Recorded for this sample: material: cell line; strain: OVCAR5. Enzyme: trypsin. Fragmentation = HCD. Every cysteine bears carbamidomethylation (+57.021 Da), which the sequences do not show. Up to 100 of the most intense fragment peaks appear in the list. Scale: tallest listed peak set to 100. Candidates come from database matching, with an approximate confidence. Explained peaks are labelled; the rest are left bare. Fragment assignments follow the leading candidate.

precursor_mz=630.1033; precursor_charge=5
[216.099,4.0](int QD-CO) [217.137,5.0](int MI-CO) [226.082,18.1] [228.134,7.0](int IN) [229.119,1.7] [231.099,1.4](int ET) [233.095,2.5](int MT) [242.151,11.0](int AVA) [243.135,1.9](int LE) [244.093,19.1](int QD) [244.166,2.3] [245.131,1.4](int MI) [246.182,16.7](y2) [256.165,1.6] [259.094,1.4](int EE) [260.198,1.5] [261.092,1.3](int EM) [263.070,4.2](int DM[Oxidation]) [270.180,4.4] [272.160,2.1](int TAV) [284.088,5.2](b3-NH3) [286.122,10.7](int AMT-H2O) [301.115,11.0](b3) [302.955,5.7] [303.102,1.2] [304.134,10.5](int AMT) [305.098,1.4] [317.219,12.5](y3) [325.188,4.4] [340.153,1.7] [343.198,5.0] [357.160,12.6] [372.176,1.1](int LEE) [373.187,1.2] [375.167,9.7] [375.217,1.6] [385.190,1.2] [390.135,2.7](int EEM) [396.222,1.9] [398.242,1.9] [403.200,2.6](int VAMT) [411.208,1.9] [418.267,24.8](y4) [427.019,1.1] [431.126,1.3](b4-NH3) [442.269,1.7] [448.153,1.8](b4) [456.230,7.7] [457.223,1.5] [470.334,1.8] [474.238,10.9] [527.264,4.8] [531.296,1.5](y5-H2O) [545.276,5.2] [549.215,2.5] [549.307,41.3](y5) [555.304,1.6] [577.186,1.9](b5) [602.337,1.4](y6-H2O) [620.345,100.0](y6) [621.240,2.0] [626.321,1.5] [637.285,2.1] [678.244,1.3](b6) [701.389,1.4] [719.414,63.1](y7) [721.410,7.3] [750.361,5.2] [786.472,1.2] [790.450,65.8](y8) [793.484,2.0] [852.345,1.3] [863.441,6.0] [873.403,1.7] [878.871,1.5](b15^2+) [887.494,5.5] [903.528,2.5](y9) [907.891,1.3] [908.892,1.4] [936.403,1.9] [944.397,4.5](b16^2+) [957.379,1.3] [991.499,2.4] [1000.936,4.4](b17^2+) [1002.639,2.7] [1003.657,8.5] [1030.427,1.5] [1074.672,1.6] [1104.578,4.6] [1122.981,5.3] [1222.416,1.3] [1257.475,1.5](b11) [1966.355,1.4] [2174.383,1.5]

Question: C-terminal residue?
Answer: Lysine [K].

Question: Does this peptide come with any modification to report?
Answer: Yes, record oxidation on M4.

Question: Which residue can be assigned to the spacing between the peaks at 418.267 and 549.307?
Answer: Delta = 131.040; match: methionine (M) (residue mass 131.040).

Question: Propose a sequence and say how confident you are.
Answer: GQDM[Oxidation]ETEAHQNKLEEMINELAVAMTAVK (confidence 99%)